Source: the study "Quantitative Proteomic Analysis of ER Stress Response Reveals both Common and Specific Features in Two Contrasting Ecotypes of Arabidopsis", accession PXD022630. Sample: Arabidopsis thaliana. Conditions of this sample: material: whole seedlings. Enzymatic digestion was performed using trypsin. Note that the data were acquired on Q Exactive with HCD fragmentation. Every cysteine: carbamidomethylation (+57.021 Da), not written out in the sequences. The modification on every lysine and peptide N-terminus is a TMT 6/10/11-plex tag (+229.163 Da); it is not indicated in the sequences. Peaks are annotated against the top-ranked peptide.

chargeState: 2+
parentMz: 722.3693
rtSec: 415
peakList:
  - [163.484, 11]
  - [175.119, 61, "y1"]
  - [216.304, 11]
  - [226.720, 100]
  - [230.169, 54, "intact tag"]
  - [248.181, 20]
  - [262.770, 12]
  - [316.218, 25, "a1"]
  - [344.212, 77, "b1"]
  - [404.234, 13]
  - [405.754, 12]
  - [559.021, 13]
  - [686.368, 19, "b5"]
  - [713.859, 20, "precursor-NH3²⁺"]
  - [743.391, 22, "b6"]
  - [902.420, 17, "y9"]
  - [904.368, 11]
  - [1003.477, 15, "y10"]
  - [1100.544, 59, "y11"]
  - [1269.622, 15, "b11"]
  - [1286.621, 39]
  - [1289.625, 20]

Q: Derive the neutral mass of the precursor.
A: By the relation M = (m/z − 1.00728) × 2, M is 1442.724 Da.

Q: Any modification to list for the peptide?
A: None.

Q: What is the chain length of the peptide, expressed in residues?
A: Its length is 12 residues.

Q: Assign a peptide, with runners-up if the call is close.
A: NPTGSGPQSVDR
Estimated confidence: very high, 99%

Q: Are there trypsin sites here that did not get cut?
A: Zero missed sites.

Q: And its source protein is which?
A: La-related protein 1C (LARP1C, Q94K80), residues 454 to 465; number of other genes with the same peptide: 1.